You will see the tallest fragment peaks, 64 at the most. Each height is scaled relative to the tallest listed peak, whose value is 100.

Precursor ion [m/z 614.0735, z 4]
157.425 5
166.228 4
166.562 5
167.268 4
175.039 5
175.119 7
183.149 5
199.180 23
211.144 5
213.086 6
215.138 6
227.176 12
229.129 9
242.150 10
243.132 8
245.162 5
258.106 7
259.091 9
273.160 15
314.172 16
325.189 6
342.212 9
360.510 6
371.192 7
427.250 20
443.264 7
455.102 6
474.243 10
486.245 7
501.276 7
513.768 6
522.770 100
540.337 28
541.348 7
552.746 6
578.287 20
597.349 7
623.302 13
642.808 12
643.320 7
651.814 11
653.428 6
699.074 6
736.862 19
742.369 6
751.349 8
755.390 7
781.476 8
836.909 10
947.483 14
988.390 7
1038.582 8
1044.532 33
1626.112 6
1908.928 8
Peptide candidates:
1. LLEALLQEAGLEEPPVQHSSHR [firm]
Modified residues: none
Calculated monoisotopic mass: 2452.2710 Da
Precursor mass error: -2.5 ppm
Share of listed intensity explained: 73%
Cleavages seen: 14 of 21
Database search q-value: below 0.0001
Source protein: Phospholipid-transporting ATPase ABCA7 (ABCA7, Q8IZY2)
Taxon: Homo sapiens
Precursor neutral mass: 2452.265 Da
Matched peaks: 175.12 is y1, 199.18 is a2, 215.14 is int(LE-CO), 227.18 is b2, 242.15 is int(LQ), 243.13 is int(LE), 258.11 is int(QE), 259.09 is int(EE), 314.17 is int(LEA), 325.19 is int(PVQ), 371.19 is int(LQE), 427.25 is b4, 474.24 is y8++, 486.25 is y4, 513.77 is y9-H2O++, 522.77 is y9++, 540.34 is b5, 578.29 is y10-H2O++, 623.30 is y5, 642.81 is y11-H2O++, 651.81 is y11++, 653.43 is b6, 736.86 is y13++, 751.35 is y6, 781.48 is b7, 836.91 is y15++, 947.48 is y8, 1038.58 is b10, 1044.53 is y9

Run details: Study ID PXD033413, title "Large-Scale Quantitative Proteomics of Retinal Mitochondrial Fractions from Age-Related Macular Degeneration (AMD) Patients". The sample derives from Homo sapiens. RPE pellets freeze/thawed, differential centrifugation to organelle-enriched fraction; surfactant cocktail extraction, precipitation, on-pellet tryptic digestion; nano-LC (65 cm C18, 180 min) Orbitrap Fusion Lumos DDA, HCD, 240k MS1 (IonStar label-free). Conditions of this sample: material: retinal pigment epithelium, organelle-enriched fraction; clinical group: early AMD (Minnesota Grading System stage 2). The peptides result from digestion with trypsin. MS instrument: Orbitrap Fusion Lumos.